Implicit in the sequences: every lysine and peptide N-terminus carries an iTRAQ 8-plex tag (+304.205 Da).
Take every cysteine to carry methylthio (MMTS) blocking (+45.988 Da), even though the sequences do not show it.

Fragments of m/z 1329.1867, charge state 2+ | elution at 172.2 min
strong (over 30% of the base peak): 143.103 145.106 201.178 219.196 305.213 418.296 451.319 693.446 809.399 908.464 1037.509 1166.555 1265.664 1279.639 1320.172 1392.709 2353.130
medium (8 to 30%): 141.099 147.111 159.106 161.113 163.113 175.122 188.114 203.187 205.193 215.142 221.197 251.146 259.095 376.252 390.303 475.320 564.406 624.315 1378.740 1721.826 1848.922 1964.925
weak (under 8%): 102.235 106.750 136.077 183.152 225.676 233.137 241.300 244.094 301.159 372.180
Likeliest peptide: LGCGQVEELIEEAQDELK
Match confidence: high
PTMs: only the fixed ones
Backbone bonds with an ion: 13 of 17
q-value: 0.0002
Observed mass: 2656.359 Da
Residues whose order the peaks leave open: G4-Q5, E11-A13, Q14-D15
What each peak is:
QD internal	244.094
EE internal	259.095
tag ion	305.213
EEL internal	372.180
a1	390.303
b1	418.296
y1	451.319
b2	475.320
y2	564.406
b3	624.315
y3	693.446
b5	809.399
b6	908.464
b7	1037.509
b8	1166.555
y8	1265.664
b9	1279.639
p-H2O++	1320.172
y9	1378.740
b10	1392.709
b13	1721.826
b15	1964.925

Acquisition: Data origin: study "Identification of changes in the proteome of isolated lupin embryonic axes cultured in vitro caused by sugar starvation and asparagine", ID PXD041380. Organisms in this study: Lupinus albus and Lupinus mutabilis. Conditions of this sample: material: embryonic axes; time: 96 h in vitro culture; medium: Heller medium. Cleavage enzyme: trypsin. Data were collected on Q Exactive.